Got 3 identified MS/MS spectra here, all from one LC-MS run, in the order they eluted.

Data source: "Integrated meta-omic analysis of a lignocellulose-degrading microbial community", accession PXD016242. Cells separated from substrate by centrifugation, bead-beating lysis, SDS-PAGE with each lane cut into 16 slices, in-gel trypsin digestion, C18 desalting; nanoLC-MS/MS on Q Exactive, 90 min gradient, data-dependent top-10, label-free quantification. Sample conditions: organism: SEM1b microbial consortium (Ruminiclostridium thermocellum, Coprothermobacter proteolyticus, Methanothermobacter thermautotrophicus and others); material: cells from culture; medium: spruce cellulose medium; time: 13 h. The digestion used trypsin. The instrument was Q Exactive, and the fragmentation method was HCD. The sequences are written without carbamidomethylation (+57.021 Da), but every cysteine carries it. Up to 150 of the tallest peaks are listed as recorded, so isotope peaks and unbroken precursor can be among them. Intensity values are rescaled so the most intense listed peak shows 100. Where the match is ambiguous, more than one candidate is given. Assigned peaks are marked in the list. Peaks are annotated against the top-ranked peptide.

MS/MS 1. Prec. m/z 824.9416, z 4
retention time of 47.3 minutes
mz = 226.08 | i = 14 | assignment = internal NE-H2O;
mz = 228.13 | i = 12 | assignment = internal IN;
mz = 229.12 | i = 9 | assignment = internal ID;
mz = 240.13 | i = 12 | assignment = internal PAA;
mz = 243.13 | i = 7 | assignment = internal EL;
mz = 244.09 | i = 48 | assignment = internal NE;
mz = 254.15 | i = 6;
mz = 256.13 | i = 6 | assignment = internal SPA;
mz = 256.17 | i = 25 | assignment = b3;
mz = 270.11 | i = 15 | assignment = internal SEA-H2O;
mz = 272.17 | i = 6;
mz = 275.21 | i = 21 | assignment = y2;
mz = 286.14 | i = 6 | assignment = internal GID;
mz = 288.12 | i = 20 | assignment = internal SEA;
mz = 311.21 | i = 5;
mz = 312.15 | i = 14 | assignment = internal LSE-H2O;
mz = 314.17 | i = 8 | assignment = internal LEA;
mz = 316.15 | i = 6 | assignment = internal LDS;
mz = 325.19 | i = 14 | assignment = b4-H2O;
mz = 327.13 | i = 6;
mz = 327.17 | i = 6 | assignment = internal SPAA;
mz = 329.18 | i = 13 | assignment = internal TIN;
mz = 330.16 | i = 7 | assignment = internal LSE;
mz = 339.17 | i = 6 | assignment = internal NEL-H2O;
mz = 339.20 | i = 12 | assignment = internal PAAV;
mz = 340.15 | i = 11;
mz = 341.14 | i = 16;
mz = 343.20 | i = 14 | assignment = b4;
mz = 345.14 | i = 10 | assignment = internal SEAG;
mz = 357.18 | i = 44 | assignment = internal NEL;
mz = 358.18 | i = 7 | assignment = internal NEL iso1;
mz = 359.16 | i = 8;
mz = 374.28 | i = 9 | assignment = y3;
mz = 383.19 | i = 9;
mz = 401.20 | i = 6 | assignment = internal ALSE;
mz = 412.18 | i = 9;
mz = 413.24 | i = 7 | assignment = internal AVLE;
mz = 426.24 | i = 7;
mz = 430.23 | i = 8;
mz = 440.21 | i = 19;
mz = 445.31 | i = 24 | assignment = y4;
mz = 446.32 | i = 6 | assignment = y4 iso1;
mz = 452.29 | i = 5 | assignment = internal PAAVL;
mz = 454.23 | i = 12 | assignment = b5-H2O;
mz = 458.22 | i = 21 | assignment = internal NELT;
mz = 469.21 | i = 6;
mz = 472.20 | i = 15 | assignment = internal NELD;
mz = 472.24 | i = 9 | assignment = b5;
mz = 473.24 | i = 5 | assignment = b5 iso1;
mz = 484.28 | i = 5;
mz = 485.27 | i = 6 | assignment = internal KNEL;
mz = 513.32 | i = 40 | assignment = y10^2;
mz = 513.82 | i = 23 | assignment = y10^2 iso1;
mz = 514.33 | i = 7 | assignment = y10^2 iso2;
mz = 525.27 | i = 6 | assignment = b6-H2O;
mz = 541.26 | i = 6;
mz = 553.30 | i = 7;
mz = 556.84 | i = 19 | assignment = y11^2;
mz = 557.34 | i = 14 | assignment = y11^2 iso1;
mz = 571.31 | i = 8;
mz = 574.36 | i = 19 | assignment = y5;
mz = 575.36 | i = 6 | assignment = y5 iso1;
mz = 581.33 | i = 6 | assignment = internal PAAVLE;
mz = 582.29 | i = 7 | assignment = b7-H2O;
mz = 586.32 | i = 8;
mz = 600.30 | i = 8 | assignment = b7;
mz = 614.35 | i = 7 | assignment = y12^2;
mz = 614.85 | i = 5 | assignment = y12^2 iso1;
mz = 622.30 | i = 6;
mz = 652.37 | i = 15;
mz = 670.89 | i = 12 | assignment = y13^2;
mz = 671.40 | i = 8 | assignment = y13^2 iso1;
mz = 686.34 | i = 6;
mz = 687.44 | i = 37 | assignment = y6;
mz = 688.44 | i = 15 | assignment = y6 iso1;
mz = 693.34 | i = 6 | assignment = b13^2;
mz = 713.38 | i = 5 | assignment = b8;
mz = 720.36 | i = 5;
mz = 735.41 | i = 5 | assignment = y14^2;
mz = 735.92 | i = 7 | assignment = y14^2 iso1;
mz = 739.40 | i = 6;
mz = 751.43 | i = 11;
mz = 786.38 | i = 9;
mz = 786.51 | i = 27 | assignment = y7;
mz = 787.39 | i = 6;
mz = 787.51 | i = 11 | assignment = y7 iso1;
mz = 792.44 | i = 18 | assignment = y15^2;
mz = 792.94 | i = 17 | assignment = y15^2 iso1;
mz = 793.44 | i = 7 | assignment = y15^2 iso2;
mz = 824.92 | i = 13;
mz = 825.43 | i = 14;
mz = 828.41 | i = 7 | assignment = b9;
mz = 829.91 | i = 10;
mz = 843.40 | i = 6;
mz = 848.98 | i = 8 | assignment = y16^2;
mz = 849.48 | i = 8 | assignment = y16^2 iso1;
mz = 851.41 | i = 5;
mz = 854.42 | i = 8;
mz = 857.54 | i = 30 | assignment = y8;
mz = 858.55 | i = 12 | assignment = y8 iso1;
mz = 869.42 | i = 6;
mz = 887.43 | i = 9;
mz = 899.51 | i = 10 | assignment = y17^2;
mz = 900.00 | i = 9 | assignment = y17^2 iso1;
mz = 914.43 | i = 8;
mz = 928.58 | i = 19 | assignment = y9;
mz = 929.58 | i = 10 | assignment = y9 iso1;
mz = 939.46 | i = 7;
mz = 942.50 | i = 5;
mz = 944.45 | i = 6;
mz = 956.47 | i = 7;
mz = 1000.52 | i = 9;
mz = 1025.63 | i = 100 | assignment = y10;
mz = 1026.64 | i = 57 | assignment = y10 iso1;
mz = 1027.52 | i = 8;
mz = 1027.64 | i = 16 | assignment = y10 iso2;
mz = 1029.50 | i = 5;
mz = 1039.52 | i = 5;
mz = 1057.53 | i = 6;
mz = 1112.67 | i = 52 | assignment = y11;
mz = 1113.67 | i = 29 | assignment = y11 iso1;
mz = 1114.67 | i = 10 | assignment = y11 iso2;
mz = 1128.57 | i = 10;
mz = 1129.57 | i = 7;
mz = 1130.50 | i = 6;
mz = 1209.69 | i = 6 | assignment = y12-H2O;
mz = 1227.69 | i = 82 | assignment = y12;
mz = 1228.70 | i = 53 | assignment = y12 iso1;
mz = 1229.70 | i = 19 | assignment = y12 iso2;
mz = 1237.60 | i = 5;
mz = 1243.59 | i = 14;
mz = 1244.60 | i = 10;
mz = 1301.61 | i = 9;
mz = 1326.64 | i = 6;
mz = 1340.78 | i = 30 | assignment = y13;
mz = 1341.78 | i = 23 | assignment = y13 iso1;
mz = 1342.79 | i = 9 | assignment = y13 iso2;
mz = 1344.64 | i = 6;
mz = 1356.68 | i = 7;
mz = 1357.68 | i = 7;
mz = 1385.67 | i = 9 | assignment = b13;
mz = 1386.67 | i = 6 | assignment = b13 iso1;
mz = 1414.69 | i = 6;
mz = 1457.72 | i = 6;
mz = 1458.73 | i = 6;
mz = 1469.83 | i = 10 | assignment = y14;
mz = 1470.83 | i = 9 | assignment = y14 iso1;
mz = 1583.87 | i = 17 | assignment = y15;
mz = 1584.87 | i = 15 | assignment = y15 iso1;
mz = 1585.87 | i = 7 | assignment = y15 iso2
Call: AALSEAGIDWKNELTINELDSPAAVLEAVKK selected as M+1 [99%]
Modifications: none | Chemical formula: C146H239N37O49 | Bonds covered: 23 of 30 | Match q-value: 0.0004 | Species: Acetivibrio thermocellus

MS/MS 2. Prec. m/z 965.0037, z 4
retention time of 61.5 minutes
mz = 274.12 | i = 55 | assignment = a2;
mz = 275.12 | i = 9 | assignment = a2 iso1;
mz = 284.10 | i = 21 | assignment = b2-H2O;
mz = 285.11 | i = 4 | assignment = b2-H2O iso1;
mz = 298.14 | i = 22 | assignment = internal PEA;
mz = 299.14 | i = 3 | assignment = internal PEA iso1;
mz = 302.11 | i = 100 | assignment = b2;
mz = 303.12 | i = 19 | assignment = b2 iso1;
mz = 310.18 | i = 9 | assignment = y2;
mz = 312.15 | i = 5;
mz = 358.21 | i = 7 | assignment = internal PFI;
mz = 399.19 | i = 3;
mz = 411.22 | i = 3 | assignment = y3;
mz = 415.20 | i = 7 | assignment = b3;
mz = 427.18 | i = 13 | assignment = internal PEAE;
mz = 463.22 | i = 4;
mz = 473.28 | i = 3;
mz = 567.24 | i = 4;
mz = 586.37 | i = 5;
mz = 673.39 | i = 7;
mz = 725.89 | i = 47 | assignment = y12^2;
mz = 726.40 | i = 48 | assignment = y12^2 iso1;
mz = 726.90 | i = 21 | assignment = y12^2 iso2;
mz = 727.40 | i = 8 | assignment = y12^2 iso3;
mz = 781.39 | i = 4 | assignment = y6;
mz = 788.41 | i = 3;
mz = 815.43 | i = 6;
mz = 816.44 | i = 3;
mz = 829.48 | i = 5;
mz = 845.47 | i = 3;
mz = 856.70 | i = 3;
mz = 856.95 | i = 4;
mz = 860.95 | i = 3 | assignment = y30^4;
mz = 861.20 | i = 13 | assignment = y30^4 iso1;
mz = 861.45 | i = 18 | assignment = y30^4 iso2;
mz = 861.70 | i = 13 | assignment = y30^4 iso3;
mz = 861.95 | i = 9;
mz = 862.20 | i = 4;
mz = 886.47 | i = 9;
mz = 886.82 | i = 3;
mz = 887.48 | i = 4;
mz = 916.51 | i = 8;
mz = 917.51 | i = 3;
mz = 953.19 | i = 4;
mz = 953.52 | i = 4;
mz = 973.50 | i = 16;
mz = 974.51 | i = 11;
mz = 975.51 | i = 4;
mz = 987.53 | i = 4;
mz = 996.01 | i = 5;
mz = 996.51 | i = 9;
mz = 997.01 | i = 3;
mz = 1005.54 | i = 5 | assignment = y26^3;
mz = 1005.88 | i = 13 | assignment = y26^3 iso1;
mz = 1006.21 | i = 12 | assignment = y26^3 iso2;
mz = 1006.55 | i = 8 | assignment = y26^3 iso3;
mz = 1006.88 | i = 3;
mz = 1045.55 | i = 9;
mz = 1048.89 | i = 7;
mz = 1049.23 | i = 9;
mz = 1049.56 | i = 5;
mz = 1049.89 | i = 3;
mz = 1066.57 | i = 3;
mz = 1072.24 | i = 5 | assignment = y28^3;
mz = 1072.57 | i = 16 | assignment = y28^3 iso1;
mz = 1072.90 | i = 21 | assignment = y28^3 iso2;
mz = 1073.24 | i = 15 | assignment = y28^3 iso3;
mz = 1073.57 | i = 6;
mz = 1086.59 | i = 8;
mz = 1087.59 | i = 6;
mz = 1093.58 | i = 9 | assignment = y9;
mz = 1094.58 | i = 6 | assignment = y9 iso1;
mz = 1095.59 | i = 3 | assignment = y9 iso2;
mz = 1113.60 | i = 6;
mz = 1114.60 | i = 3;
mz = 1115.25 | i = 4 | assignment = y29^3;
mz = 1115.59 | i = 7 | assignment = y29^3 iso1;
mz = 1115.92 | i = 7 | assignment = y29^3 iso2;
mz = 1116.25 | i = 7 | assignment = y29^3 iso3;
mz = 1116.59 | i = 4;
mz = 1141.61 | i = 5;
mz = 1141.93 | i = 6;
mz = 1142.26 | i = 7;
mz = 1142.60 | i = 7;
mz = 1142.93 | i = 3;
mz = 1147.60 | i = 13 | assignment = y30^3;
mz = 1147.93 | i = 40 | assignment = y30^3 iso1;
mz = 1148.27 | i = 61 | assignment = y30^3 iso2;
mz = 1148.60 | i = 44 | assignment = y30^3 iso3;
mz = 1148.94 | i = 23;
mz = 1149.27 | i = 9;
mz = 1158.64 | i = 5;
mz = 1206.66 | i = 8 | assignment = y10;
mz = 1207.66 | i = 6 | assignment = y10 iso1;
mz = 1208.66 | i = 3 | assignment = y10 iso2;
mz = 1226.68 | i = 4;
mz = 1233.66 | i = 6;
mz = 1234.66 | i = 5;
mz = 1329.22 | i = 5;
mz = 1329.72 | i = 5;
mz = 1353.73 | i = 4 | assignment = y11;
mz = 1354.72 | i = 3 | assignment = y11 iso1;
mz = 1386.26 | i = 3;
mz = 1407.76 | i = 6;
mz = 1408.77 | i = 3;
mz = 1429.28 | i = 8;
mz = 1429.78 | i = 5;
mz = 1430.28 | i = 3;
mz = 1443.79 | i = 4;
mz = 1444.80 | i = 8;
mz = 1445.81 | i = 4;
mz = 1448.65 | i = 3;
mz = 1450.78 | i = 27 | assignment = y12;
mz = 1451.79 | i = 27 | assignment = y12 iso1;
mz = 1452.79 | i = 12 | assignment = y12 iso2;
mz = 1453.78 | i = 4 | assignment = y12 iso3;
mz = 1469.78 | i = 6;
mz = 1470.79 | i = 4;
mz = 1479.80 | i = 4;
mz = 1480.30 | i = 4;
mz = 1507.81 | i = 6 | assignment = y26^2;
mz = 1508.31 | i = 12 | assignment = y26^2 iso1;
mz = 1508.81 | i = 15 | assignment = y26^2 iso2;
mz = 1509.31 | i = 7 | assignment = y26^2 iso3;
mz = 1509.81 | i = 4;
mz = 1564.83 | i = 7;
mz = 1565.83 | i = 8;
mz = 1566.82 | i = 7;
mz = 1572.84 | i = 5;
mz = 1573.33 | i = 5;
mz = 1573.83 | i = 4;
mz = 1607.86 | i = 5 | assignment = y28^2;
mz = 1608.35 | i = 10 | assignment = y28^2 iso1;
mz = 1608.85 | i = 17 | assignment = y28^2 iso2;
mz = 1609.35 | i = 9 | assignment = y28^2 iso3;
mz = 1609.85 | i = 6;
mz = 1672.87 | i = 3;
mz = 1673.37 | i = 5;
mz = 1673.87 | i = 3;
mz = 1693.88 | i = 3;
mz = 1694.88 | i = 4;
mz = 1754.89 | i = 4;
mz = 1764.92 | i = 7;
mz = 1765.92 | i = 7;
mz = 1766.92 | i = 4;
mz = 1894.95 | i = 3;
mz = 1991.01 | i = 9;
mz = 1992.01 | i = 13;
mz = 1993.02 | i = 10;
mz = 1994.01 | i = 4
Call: DWIPEAEGTSLYIRPFIISTDPFLGVRPSWTYK selected as M+2 [90%]
Modifications: none | Chemical formula: C183H268N42O50 | Bonds covered: 12 of 32 | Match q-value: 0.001 | Species: Acetivibrio thermocellus

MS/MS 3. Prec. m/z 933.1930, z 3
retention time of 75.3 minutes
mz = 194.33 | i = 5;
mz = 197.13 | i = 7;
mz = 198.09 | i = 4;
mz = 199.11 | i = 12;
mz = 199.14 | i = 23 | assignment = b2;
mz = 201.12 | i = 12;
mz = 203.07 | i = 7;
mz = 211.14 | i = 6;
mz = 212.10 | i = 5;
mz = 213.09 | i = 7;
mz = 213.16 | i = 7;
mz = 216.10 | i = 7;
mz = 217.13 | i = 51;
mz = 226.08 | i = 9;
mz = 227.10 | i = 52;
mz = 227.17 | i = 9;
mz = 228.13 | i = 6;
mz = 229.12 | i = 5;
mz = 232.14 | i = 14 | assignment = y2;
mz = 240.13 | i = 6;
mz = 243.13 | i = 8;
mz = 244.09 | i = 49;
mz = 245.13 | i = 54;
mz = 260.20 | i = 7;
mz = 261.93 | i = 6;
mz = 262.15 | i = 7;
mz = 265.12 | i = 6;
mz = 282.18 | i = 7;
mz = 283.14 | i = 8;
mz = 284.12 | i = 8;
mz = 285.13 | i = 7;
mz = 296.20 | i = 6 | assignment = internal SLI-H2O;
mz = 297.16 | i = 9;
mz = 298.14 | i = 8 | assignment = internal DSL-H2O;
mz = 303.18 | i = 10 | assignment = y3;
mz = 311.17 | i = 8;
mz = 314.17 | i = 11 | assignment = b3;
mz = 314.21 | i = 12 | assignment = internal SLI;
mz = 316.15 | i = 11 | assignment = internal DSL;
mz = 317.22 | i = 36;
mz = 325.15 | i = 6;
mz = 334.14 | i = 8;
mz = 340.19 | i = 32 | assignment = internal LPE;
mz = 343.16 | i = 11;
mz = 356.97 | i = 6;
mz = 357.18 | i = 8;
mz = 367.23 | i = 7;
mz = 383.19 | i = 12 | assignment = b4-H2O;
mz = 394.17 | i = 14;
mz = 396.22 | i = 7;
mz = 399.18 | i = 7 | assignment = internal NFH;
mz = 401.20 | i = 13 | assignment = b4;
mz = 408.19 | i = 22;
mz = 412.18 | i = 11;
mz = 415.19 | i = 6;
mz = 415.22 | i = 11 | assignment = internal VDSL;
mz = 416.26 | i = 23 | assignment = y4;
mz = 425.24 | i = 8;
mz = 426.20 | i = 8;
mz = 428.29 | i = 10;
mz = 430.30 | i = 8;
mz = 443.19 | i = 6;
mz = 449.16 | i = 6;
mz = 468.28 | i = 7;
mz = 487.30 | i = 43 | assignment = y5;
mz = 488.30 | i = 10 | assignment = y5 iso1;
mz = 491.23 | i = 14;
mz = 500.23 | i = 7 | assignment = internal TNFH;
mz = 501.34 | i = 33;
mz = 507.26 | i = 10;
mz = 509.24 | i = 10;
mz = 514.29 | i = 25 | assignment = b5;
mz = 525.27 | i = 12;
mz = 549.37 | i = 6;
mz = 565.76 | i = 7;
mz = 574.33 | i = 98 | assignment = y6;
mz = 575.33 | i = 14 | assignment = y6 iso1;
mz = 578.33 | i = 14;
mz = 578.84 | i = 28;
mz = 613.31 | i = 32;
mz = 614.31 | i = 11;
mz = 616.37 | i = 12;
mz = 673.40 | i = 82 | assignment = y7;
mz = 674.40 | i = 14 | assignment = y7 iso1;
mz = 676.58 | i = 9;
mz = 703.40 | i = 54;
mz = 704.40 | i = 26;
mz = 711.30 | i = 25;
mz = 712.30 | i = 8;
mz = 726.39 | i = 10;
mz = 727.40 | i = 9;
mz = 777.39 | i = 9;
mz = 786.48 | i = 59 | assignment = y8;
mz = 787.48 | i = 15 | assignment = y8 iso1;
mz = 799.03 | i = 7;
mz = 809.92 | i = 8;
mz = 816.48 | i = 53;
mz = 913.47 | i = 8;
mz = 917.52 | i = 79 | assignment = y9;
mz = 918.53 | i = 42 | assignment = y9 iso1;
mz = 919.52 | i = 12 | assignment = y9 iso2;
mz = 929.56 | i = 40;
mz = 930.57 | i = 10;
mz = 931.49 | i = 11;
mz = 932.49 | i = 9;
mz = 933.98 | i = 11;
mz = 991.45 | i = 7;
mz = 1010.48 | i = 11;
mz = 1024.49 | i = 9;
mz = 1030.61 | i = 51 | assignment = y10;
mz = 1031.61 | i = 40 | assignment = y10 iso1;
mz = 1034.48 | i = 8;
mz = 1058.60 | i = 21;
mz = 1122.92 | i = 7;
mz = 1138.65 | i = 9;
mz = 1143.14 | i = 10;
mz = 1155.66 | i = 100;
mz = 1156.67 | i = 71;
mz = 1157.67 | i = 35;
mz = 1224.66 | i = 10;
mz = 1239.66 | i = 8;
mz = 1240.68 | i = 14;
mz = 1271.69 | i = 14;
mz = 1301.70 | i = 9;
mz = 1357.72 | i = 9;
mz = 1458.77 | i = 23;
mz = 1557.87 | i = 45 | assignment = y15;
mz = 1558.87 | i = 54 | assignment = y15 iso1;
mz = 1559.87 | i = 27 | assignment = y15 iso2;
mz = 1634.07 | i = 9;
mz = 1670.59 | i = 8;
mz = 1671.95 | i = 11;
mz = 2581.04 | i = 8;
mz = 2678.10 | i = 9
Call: VVDSLITNFHLPESTLIMLVSALAGR selected as M+1 [85%]
Modifications: none | Chemical formula: C126H210N32O37S | Bonds covered: 14 of 25 | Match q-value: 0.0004 | Species: Acetivibrio thermocellus